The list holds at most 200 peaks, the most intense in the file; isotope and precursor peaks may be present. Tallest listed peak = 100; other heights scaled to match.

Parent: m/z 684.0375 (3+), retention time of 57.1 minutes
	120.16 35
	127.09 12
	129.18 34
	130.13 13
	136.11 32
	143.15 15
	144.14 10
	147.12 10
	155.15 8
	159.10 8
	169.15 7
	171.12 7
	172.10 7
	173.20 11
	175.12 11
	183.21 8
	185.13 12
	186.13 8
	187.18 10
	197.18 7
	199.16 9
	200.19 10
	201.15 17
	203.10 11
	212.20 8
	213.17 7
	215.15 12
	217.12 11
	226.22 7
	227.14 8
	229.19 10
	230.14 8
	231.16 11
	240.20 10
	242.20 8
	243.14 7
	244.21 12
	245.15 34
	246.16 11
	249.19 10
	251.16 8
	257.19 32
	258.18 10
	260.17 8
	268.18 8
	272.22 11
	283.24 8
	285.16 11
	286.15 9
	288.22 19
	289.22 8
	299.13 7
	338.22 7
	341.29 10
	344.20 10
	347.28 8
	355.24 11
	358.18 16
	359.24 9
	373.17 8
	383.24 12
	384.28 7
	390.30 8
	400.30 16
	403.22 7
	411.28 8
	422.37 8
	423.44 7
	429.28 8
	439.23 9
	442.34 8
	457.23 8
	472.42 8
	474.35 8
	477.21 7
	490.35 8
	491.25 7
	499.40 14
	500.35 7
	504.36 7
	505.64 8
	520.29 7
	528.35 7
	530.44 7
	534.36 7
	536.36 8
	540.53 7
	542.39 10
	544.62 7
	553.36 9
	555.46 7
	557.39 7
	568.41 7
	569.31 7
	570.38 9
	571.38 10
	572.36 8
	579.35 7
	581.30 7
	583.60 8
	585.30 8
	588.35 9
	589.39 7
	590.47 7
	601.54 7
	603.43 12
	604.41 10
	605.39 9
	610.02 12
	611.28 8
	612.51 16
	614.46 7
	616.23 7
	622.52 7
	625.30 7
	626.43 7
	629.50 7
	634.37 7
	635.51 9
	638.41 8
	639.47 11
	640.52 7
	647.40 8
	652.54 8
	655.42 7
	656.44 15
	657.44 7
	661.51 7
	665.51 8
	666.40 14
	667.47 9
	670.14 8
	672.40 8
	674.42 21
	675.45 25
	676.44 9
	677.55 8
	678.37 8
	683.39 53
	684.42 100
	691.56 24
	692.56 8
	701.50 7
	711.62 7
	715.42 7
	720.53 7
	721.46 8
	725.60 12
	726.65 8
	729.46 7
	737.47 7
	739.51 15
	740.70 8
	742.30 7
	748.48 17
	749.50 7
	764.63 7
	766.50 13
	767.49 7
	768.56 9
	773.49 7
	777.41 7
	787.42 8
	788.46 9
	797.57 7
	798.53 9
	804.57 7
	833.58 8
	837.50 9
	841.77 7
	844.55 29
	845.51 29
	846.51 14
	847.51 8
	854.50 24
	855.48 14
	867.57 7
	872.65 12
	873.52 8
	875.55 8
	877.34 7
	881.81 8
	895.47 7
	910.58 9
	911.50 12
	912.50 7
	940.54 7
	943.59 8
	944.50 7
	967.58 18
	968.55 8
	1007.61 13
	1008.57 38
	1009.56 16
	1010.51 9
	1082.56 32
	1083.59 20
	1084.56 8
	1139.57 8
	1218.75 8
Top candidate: TEGPANVYSSTAFLLVKPR
Confidence: near certain, 98%
Mods: none
Elemental formula: C93H148N24O28
Calculated mass: 2049.0895 Da
Mass error: +0.6 ppm
Matched intensity: 12%
Bond coverage: 14 of 18
Neutral mass: 2049.091 Da
Residues whose order the peaks leave open: T1-E2, A5-N6, S9-T11
Fragment annotation: 120.16 imm F, 136.11 imm Y, 175.12 y1, 231.16 b2, 272.22 y2, 288.22 b3, 400.30 y3, 499.40 y4, 570.38 b6, 610.02 y11++, 612.51 y5, 691.56 y12++, 725.60 y6, 833.58 y15++, 872.65 y7, 873.52 y7 iso1, 910.58 y17++, 943.59 y8, 1218.75 y11

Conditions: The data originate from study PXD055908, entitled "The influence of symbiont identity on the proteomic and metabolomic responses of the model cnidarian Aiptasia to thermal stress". Organism(s): Exaiptasia diaphana. Sample conditions: material: host tissue fraction (symbionts removed). For digestion, trypsin was used. These are HCD spectra acquired on Orbitrap Fusion Lumos. Fragment tolerance: 0.5 m/z.